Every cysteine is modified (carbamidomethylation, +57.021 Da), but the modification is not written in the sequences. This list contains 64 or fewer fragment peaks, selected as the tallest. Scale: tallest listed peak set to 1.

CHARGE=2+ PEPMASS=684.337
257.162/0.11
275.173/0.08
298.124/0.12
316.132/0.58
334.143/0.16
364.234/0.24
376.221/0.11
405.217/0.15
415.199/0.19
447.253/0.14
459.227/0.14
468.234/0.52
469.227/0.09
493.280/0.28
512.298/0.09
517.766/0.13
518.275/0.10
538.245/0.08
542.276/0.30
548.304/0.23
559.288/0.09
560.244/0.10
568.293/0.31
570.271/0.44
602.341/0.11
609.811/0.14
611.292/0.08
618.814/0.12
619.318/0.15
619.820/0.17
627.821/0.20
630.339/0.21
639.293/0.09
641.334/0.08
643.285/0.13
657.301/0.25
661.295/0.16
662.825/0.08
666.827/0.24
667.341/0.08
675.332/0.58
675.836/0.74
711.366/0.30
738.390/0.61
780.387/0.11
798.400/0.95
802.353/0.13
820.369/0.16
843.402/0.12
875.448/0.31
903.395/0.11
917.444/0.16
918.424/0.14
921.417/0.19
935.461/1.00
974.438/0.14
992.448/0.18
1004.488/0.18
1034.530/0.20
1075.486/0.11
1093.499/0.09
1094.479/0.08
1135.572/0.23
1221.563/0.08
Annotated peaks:
275.17: y2 +QK
376.22: y3 +T
447.25: y4 +A
548.30: y5 +T
711.37: y6 +Y
798.40: y7 +S
935.46: y8 +H
468.23: y8(2+)
1034.53: y9 +V
517.77: y9(2+)
1135.57: y10 +T
568.29: y10(2+)
618.81: y11(2+) +T
334.14: b3 +MTT
570.27: b5 +VH
657.30: b6 +S
820.37: b7 +Y
921.42: b8 +T
992.45: b9 +A
1093.50: b10 +T
1221.56: b11 +Q
611.29: b11(2+)
257.16: y2-H2O
780.39: y7-H2O
917.44: y8-H2O
918.42: y8-NH3
459.23: y8-H2O(2+)
559.29: y10-H2O(2+)
609.81: y11-H2O(2+)
316.13: b3-H2O
415.20: b4-H2O
639.29: b6-H2O
802.35: b7-H2O
903.40: b8-H2O
974.44: b9-H2O
1075.49: b10-H2O
538.25: b10-H2O(2+)
542.28: a5
675.33: precursor-H2O(2+)
619.32: y11(2+)+i
619.82: y11(2+)+2i
675.84: precursor-H2O(2+)+i
Likeliest peptide: MTTVHSYTATQK (confident, 99%)
Calculated mass: 1366.6551 Da | Bonds covered: 11 of 11 | Stretches of unproven order: none

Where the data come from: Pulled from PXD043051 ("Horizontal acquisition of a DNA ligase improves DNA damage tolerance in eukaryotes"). Material from Adineta vaga was analysed. Recorded for this sample: material: whole animal soluble protein extract. Proteins were digested with trypsin. The data come from timsTOF Pro.